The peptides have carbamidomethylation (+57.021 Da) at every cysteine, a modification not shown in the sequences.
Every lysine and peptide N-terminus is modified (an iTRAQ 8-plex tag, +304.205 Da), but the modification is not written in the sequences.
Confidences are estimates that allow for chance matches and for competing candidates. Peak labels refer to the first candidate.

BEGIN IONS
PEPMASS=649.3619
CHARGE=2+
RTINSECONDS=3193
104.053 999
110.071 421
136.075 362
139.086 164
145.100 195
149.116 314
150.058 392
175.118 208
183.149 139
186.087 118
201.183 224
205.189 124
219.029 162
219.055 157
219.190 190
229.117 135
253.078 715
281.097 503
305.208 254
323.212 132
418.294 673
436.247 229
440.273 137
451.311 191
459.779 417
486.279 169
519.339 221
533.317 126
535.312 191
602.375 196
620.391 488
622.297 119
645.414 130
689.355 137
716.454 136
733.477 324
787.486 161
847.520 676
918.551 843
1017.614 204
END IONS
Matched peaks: M immonium (104.053) | b6 (918.551) | b5 (847.520) | b1 (418.294) | y2 (281.097) | b3 (620.391) | y1 (150.058) | b4 (733.477) | b2 (519.339) | b7 (1017.614) | b3-H2O (602.375) | int(NA) (186.087)
Ranked matches:
1) ITTINAVMM, 0.99
Mods: only the fixed ones
Chemical formula: C49[13C]7H100N13[15N]O16S2
Share of listed intensity explained: 48%
Bonds covered: 8 of 8
Protein's organism: Penaeus vannamei
Cleavage: one end was not made by the enzyme
Order taken from the database: none

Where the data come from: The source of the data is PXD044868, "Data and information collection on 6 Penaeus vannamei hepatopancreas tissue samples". Species of origin: Penaeus vannamei. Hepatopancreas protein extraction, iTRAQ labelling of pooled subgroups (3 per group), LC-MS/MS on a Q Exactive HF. Digestion enzyme: trypsin. What were the spectra measured on? Q Exactive HF.